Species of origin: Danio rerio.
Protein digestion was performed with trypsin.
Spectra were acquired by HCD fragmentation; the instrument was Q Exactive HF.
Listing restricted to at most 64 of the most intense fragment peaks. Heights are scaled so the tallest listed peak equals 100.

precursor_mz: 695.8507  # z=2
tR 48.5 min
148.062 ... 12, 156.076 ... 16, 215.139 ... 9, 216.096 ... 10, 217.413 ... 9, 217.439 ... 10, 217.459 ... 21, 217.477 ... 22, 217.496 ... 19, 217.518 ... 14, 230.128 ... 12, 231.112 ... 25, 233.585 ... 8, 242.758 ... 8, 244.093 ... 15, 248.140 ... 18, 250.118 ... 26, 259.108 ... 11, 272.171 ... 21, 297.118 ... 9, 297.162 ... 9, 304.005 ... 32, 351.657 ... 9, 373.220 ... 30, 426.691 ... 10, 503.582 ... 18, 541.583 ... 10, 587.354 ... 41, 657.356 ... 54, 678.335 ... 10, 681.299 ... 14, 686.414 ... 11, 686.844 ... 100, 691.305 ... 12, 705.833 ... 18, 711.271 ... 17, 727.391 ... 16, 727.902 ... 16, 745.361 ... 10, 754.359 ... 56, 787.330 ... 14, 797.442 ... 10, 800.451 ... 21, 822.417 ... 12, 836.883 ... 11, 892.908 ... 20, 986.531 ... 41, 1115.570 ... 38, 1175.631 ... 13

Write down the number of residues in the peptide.
Its length is 12 residues.

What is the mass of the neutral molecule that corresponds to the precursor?
In daltons, 1389.687, from (m/z − 1.00728) × 2.

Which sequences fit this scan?
QFEGENVTITPR - firm

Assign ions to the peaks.
ion	m/z
a2	248.140
b2-NH3	259.108
y2	272.171
y3	373.220
y5	587.354
y6	686.414
prec-H2O^2	686.844
b7-NH3	787.330
y7	800.451
y9	986.531
y10	1115.570

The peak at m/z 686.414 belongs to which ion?
mz=686.414; ion=y6; description=the last 6 residues (VTITPR), charge 1+